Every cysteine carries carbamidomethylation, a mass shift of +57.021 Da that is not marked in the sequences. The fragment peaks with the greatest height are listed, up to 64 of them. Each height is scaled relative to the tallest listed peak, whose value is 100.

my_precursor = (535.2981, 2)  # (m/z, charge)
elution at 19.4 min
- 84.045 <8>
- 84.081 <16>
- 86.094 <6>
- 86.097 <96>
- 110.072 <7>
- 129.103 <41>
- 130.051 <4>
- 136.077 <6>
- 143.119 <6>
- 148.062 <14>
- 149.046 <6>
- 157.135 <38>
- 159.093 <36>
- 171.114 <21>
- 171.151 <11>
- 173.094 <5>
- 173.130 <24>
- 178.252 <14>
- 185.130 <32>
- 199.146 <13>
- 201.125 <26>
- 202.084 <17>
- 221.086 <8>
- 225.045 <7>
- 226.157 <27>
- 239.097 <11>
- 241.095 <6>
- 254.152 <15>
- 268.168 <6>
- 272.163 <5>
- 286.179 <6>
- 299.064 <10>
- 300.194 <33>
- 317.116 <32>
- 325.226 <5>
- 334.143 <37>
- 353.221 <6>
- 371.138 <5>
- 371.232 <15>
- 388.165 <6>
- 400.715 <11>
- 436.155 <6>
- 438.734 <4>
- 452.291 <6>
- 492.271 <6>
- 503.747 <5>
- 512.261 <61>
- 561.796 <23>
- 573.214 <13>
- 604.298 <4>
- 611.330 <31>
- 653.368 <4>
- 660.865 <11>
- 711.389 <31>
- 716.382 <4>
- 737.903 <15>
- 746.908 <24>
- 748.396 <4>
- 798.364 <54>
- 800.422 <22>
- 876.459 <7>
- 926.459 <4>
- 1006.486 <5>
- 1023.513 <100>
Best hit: VAVPVKQEAE
Probability correct: 75%
Runners-up: none found
Measured neutral mass: 1068.582 Da
Ion assignments: 148.062 -> y1, 604.298 -> y5, 800.422 -> y7, 400.715 -> y7(2+), 171.114 -> b2, 130.051 -> y1-18, 353.221 -> b7-17(2+), 143.119 -> a2, 84.045 -> imm E-18, 84.081 -> imm K-17

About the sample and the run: Organism of origin: Homo sapiens. The sample: material: cell lysate affinity pull-down; extract: anti-HA pull-down. Proteolysis: Glu-C. MS instrument: Orbitrap Fusion Lumos | fragmentation: HCD.